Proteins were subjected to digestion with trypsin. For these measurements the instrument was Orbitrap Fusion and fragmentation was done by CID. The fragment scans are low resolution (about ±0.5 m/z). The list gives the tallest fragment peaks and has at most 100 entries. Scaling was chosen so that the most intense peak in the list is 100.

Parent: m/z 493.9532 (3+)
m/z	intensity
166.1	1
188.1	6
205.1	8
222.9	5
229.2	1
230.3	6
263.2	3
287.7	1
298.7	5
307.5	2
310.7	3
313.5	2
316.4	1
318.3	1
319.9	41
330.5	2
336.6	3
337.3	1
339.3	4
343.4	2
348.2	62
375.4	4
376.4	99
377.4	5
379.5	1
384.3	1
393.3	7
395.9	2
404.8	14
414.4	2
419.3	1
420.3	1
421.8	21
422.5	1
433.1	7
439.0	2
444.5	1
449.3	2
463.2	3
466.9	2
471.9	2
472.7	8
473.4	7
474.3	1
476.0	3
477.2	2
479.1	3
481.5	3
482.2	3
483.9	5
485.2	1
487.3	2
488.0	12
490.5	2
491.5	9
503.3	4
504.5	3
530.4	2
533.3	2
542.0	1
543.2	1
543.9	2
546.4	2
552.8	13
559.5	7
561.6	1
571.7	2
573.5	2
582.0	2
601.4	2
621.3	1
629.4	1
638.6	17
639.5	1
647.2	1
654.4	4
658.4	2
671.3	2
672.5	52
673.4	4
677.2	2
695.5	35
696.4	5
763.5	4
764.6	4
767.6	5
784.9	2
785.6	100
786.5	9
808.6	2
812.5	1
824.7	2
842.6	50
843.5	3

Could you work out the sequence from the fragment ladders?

A neutral mass of 1478.838 Da follows from the precursor at m/z 493.9532 with charge 3+.

y ladder (C-terminus first), start = water + proton (19.018):
y1 376.4: +357.4 = K(+229.16)
y2 491.5: +115.1 = D
y3 638.6: +147.1 = maybe F, or M(+15.99)
y4 695.5: +56.9 = G
Difference between MH+ and the last y ion: 784.3 = unidentified residues

b ladder, starting at 1.007 for a proton, read from the N-terminus:
b ion 559.5: +558.5 = unidentified residues
b ion 672.5: +113.0 = L/I
b ion 785.6: +113.1 = L/I
b ion 842.6: +57.0 = G
Remaining mass between the last b ion and MH+ - H2O: 619.2 = unidentified residues

The steps fix <gap 558.5>LLG<gap 147.1>DK[+229.1629], where a mass stands for residues that they leave open. Each L may be isoleucine.

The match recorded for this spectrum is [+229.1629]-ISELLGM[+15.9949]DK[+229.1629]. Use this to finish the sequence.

558.5: [+229.1629]-ISE, 558.322 by calculation
147.1: M[+15.9949], 147.035 by calculation
Its calculated mass is 1478.842 Da, and the precursor gives 1478.838.

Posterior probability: 99%
Identified fragments:
y3++ 319.9
y4++ 348.2
y1 376.4
y1 13C 377.4
b5++ 393.3
y5++ 404.8
b6++ 421.8
y2-H2O 473.4
y2-H2O 13C 474.3
p-H2O+++ 488.0
y2 491.5
b8++ 552.8
b3 559.5
y3 638.6
y3 13C 639.5
b4 672.5
b4 13C 673.4
y4 695.5
y4 13C 696.4
b5-H2O 767.6
b5 785.6
b5 13C 786.5
b6 842.6
b6 13C 843.5